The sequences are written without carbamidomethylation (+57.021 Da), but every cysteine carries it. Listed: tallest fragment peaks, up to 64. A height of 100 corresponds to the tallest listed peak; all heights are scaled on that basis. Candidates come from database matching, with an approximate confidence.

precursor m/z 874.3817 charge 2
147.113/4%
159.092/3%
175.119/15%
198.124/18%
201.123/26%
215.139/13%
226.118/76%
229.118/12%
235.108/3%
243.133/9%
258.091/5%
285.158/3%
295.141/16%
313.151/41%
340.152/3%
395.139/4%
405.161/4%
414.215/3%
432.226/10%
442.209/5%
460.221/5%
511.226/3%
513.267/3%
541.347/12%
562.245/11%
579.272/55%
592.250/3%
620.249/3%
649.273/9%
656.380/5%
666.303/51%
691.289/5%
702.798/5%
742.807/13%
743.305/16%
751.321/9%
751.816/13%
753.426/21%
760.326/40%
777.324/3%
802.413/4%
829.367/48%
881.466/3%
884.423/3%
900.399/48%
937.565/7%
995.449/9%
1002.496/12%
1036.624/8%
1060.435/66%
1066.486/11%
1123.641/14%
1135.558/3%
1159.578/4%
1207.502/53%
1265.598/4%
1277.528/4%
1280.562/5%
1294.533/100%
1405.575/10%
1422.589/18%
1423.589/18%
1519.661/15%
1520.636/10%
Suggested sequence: DLPQSFCAYSPCFR, near certain
Elemental formula: C77H110N20O23S2
Explained intensity: 76%
Bonds covered: 10 of 13
From protein: Serine--tRNA ligase (serS, Q6MRK1)
Location: 256-269
Species: Bdellovibrio bacteriovorus
Neutral mass: 1746.749 Da
Residues whose order the peaks leave open: D1-L2, P11-F13
Matched peaks: y1+ (175.119), int PQ-CO (198.124), a2+ (201.123), int PQ (226.118), b2+ (229.118), int SF (235.108), int PC (258.091), int PQS-H2O (295.141), int PQS (313.151), int SFC (395.139), int PCF (405.161), int PQSF (460.221), y4-NH3+ (562.245), y4+ (579.272), int PQSFC (620.249), y5-NH3+ (649.273), y5+ (666.303), int PQSFCA (691.289), y11-H2O++ (702.798), y12-H2O++ (751.321), y12-NH3++ (751.816), y12++ (760.326), y6+ (829.367), y7+ (900.399), y8+ (1060.435), y9+ (1207.502), y10+ (1294.533), y11-NH3+ (1405.575), y11+ (1422.589), y11+ iso1 (1423.589)

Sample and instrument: The sample: organism: Bdellovibrio bacteriovorus; material: cells; extract: whole cell extract; method: Q Exactive, HCD, 120 min gradient. Proteolytic enzyme: trypsin. The spectra were recorded with HCD fragmentation.